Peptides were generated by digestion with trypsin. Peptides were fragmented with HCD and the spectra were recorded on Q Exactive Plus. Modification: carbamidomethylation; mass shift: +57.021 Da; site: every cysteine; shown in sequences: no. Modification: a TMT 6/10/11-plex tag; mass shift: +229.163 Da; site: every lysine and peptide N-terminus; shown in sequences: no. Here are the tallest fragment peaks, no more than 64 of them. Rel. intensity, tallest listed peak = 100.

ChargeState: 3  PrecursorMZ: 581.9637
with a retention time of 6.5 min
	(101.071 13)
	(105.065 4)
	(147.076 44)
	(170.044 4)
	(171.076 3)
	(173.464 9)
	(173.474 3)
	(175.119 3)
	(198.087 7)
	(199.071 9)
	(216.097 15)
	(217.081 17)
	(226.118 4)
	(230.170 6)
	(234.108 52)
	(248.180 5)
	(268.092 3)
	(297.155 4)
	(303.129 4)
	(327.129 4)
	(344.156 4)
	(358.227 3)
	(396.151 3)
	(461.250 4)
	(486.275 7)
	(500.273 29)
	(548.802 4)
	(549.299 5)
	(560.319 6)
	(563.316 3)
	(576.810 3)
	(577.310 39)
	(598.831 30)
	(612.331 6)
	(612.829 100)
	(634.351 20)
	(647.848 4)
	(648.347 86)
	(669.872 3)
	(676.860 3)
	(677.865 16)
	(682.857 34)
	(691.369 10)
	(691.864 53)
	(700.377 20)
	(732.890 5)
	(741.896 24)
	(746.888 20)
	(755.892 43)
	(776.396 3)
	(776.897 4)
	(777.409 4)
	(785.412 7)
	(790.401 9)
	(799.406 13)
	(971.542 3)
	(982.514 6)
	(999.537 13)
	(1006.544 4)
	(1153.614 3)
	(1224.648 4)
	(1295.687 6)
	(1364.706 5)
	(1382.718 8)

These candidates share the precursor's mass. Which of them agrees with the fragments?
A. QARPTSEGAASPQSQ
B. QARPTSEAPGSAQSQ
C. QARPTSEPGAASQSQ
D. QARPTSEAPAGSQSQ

C
How many b and y ions match? 9 for A, 11 for B, 16 for C and 11 for D.

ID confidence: 99%
Peak identities:
101.071 → Q immonium
147.076 → y1
216.097 → y2-H2O
217.081 → y2-NH3
226.118 → internal-PGA
230.170 → tag ion
234.108 → y2
297.155 → internal-PGAA
303.129 → internal-SQS
344.156 → y3-H2O
358.227 → b1
500.273 → b7 2+
548.802 → b8 2+
577.310 → b9 2+
612.829 → b10 2+
648.347 → b11 2+
682.857 → b12-H2O 2+
691.864 → b12 2+
746.888 → b13-H2O 2+
755.892 → b13 2+
790.401 → b14-H2O 2+
799.406 → b14 2+
971.542 → a7
982.514 → b7-NH3
999.537 → b7
1153.614 → b9
1224.648 → b10
1295.687 → b11
1364.706 → b12-H2O
1382.718 → b12